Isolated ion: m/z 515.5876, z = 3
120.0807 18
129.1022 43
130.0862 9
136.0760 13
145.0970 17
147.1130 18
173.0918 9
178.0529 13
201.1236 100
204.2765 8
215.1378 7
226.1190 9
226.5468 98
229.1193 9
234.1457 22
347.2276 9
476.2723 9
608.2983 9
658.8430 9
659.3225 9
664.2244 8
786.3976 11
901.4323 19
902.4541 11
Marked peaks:
- 120.0807: F immonium
- 129.1022: y1-H2O
- 130.0862: y1-NH3
- 136.0760: Y immonium
- 145.0970: internal-TA-CO
- 147.1130: y1
- 173.0918: internal-TA
- 201.1236: a2
- 215.1378: internal-LT
- 229.1193: b2
- 234.1457: y2
- 347.2276: y3
- 476.2723: y4
- 608.2983: y10 2+
- 786.3976: y6
- 901.4323: y7
Top hit: DLTADKDYFELSK
Confidence: confident, 99%
Modified residues: none; Precursor error: +0.2 ppm; Matched intensity: 66%; Bond coverage: 8 of 12; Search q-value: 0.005; From protein: ABC transporter substrate-binding protein (CBS1_00235, A0ABX5QVM0); Position in protein: 101-113; Species: Fervidobacterium changbaicum; Neutral mass: 1543.741 Da; Order not fixed by the main ion series: D1-L2, A4-K6, Y8-F9

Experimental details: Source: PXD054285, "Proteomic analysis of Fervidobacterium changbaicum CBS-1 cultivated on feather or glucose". The sample was sourced from Fervidobacterium changbaicum. Sample conditions: strain: CBS-1; genome: CP026721. Proteolytic enzyme: trypsin. The mass spectrometer was Orbitrap Exploris 480.